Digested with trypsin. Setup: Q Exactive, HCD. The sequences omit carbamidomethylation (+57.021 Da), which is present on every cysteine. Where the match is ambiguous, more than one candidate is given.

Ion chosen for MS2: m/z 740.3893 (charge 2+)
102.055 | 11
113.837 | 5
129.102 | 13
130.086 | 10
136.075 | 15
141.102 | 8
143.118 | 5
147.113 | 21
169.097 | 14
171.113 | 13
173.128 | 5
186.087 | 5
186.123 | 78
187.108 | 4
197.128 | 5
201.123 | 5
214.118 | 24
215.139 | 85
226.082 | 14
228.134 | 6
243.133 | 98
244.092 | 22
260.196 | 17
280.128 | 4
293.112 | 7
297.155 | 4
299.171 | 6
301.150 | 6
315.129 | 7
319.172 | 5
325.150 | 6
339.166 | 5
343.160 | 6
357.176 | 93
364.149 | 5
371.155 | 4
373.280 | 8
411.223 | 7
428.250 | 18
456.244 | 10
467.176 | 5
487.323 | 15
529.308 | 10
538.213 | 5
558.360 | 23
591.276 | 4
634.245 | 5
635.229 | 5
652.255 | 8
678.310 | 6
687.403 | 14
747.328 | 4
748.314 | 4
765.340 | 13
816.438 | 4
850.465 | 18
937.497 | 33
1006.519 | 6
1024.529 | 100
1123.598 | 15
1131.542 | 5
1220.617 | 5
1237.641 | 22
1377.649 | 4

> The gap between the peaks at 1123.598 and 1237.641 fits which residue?
Observed 114.043, residue mass 114.043, matched to asparagine (N).

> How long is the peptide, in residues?
It has 13 residues.

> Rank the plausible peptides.
LENVSSYEANILK
Confidence: confident, 99%
Other possibilities: none

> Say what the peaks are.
{"y9": 1024.529, "b2": 243.133, "b3": 357.176, "a2": 215.139, "NV-CO internal": 186.123, "y8": 937.497, "NV internal": 214.118, "y5": 558.360, "y11": 1237.641, "EN internal": 244.092, "y1": 147.113, "y7": 850.465, "a4": 428.250, "y2": 260.196, "Y immonium": 136.075, "y4": 487.323, "y10": 1123.598, "VS-H2O internal": 169.097, "y6": 687.403, "EN-H2O internal": 226.082, "y1-H2O": 129.102, "E immonium": 102.055, "y1-NH3": 130.086, "b4": 456.244, "y3": 373.280, "EAN internal": 315.129, "YE internal": 293.112, "NI internal": 228.134, "ANI internal": 299.171, "ENV internal": 343.160, "NVS internal": 301.150, "y9-H2O": 1006.519, "ENV-H2O internal": 325.150, "AN internal": 186.087, "SSYE internal": 467.176, "b3-H2O": 339.166, "YEA internal": 364.149, "y11-NH3": 1220.617, "VS internal": 187.108}

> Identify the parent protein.
Dihydropteroate synthase (Cthe_2581, A3DIK2, Acetivibrio thermocellus), residues 43 to 55.

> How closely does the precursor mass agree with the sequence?
Error +1.6 ppm vs. calculated m/z 740.3881.

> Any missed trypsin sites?
The peptide contains none.

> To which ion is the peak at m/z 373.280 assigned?
Peak m/z 373.280 -> y3: the last 3 residues (ILK), charge 1+.